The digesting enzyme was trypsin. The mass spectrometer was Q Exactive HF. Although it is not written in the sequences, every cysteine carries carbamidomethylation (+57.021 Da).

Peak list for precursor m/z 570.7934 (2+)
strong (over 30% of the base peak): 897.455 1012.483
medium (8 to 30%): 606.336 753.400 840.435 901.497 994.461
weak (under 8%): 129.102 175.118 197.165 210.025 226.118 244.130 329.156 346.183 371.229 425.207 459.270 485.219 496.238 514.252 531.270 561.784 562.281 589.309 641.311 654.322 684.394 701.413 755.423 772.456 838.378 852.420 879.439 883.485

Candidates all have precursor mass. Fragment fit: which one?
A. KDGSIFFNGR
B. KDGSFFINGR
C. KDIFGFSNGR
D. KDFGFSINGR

The answer is B. b and y ions matched: 7 for A, 9 for B, 5 for C and 6 for D.

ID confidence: 99%
Ions assigned: y1 at 175.118; b2-H2O at 226.118; b2 at 244.130; y3-NH3 at 329.156; y3 at 346.183; y4 at 459.270; prec-H2O^2 at 561.784; prec-NH3^2 at 562.281; y5-NH3 at 589.309; y5 at 606.336; y6 at 753.400; y7 at 840.435; y8-H2O at 879.439; y8 at 897.455; y9-H2O at 994.461; y9 at 1012.483